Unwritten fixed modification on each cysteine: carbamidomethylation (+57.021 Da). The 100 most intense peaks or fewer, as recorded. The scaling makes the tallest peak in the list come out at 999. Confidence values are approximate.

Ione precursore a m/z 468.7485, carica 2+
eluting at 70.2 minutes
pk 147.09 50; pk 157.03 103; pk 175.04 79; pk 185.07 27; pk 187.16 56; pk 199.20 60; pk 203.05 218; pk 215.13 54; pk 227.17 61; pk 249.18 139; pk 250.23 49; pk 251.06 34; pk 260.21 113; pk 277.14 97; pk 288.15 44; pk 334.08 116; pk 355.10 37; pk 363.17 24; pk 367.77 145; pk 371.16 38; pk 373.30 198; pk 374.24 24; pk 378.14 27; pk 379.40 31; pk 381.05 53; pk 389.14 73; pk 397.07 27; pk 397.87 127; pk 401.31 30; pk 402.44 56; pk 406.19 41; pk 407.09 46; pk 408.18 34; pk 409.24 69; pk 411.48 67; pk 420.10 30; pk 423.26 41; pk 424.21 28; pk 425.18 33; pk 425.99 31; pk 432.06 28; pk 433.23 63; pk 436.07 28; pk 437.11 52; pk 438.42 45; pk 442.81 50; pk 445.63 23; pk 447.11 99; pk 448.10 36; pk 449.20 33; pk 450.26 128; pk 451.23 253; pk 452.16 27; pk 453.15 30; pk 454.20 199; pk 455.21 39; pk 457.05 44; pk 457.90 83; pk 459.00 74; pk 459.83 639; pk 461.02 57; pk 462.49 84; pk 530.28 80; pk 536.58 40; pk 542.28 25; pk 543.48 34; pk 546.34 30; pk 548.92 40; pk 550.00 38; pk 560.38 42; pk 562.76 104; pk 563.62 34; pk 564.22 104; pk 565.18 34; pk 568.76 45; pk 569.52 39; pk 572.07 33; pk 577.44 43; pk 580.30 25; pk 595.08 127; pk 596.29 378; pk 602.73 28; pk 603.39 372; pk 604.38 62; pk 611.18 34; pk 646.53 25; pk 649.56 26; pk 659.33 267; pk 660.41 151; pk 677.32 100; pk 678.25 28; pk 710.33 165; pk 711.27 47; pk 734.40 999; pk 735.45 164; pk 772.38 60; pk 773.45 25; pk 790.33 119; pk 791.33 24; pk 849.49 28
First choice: SDMMVLLK (99%)
Modifications: none
Chemical formula: C40H73N9O12S2
Calculated mass: 935.4820 Da
Matched intensity: 49%
Bonds covered: 6 of 7
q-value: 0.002
Species: Homo sapiens
Measured neutral mass: 935.482 Da
Cleavage: one end was not made by the enzyme
Order taken from the database: M4-V5
Fragment annotation: 147.09 (y1); 175.04 (a2); 185.07 (b2-18); 203.05 (b2); 260.21 (y2); 334.08 (b3); 367.77 (y6^2+); 373.30 (y3); 374.24 (y3 M+1); 447.11 (b4-18); 448.10 (b4-18 M+1); 459.83 (precursor-18^2+); 564.22 (b5); 565.18 (b5 M+1); 603.39 (y5); 604.38 (y5 M+1); 659.33 (b6-18); 660.41 (b6-18 M+1); 677.32 (b6); 678.25 (b6 M+1); 734.40 (y6); 735.45 (y6 M+1); 772.38 (b7-18); 773.45 (b7-18 M+1); 790.33 (b7); 791.33 (b7 M+1); 849.49 (y7)

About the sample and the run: Species of origin: Homo sapiens. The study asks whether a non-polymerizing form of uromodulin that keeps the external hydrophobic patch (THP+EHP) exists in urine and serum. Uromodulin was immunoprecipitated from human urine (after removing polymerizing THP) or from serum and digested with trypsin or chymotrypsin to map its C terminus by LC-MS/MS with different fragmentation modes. Proteins were subjected to digestion with trypsin. Fragmentation was done with CID. MS2 resolution: low (0.5 m/z tolerance).